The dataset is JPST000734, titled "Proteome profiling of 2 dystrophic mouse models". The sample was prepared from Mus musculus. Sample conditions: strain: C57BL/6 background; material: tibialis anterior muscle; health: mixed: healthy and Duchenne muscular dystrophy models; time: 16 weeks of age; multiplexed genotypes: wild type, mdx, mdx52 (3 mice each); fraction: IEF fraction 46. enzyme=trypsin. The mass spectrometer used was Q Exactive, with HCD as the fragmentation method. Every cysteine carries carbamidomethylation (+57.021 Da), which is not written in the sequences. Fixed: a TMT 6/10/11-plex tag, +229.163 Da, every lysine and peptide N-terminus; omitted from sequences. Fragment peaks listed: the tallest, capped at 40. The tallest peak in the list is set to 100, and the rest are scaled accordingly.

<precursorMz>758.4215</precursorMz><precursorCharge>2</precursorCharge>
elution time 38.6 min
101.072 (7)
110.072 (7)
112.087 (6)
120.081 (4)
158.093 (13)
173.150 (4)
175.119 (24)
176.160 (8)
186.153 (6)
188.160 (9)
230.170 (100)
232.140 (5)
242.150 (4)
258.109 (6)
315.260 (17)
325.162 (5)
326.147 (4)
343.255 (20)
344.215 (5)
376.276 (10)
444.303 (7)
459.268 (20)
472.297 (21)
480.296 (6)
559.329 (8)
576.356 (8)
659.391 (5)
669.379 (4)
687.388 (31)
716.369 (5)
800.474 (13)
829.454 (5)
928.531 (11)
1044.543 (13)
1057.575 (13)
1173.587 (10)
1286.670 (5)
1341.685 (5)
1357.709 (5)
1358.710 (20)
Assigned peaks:
175.119: y1 +R
232.140: y2 +G
459.268: y4 +VQ
716.369: y6 +QE
829.454: y7 +L
1044.543: y9 +SQ
1173.587: y10 +E
343.255: b1 +L
472.297: b2 +E
559.329: b3 +S
687.388: b4 +Q
800.474: b5 +L
928.531: b6 +Q
1057.575: b7 +E
158.093: y1-NH3
669.379: b4-H2O
315.260: a1
444.303: a2
659.391: a4
242.150: QL internal
258.109: QE internal
101.072: imm Q
112.087: imm R-NH3
230.170: intact tag
Putative peptide: LESQLQEVQGR (99%)
Mods: only the fixed ones
Monoisotopic mass: 1514.8256 Da
Error: +1.9 ppm
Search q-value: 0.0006
Protein: Myosin-14 (Myh14, Q6URW6)
Order not fixed by the main ion series: V8-Q9